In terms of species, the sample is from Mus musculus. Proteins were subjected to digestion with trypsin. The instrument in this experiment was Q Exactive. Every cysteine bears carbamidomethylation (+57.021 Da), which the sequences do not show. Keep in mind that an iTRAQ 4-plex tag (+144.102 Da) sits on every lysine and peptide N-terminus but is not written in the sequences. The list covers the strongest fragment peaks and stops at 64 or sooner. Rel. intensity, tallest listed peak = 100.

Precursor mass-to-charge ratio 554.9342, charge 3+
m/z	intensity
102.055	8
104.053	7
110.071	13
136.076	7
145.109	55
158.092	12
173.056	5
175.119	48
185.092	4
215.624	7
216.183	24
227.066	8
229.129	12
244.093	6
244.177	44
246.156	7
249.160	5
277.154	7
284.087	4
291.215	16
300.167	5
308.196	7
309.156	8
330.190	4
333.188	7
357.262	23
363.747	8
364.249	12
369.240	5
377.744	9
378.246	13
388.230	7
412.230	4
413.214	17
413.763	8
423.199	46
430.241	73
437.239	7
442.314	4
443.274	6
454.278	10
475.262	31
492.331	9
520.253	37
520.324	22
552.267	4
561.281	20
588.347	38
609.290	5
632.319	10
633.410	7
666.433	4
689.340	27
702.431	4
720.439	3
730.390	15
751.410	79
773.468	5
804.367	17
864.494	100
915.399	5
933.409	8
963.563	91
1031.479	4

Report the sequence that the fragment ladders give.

The precursor has m/z 554.9342 and charge 3+, which gives a neutral mass of 1661.781 Da.

y ladder, starting at 19.018 for water plus a proton, read from the C-terminus:
y1 175.119: +156.101 = R
y2 246.156: +71.037 = A
y3 333.188: +87.032 = S
y4 430.241: +97.053 = P
y5 561.281: +131.040 = M
y6 632.319: +71.038 = A
y7 689.340: +57.021 = G
y8 804.367: +115.027 = D
y9 933.409: +129.042 = E
Intact peptide (MH+) less the final y ion: 729.38 = a stretch that the mass alone does not identify

Take a proton (1.007) as the start and read the b series from the N-terminus:
b2 423.199: +422.192 = possibly D + Y, or F + M, or M + M(+15.99), after taking off the terminal +144.10 (order not shown)
b3 520.253: +97.054 = P
b5 730.390: +210.137 = possibly L/I + P (order not shown)
b ion 1031.479: +301.089 = possibly D + W (order not shown)

That gives <gap 422.192>P<gap 210.137>EDGAMPSAR; these steps do not settle the rest.

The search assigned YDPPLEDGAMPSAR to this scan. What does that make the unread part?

[iTRAQ4plex]-YD weighs 422.192, for the gap of 422.192.
PL weighs 210.137, for the gap of 210.137.
The whole peptide comes to 1661.784 Da, against 1661.781 measured.

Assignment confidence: secure, 99%
Assigned peaks:
- 430.241: y4
- 145.109: tag ion
- 175.119: y1
- 423.199: b2
- 520.253: b3
- 689.340: y7
- 561.281: y5
- 804.367: y8
- 413.214: y4-NH3
- 730.390: b5
- 229.129: y2-NH3
- 158.092: y1-NH3
- 632.319: y6
- 102.055: immonium E
- 933.409: y9
- 333.188: y3
- 215.624: y4^2
- 136.076: immonium Y
- 104.053: immonium M
- 308.196: int. PPL
- 246.156: y2
- 437.239: int. PPLE
- 244.093: int. DGA
- 915.399: y9-H2O
- 609.290: int. PPLEDG
- 552.267: int. PPLED
- 1031.479: b8
- 412.230: y4-H2O